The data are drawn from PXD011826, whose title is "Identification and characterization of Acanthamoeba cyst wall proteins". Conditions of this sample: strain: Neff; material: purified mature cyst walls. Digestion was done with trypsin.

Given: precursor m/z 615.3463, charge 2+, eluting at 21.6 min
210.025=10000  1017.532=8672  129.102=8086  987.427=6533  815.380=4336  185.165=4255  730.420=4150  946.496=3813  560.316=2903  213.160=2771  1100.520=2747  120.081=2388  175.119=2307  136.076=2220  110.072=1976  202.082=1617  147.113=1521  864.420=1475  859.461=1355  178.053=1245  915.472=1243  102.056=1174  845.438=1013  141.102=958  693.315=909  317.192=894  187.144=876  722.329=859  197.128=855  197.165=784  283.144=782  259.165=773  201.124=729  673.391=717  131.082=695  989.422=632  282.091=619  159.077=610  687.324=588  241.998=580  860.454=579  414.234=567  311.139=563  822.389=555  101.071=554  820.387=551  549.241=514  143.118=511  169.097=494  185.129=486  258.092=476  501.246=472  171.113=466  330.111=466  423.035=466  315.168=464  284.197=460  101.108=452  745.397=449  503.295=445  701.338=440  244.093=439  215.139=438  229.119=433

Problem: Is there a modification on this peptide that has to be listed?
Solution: Modifications to report: none.

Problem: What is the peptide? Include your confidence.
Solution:
* VIASEGLGSVAAR	99%

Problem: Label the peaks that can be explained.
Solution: {"102.056": "imm(E)", "175.119": "y1", "185.165": "a2", "213.160": "b2", "284.197": "b3", "315.168": "int(GLGS)", "317.192": "y3", "503.295": "y5", "560.316": "y6", "730.420": "y8", "859.461": "y9", "946.496": "y10", "1017.532": "y11"}

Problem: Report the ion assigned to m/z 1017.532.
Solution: The peak at m/z 1017.532 belongs to y11, i.e. the last 11 residues (ASEGLGSVAAR), charge 1+.

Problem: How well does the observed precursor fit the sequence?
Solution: +0.4 ppm, based on a calculated m/z of 615.3461.

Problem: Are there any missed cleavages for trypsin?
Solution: No.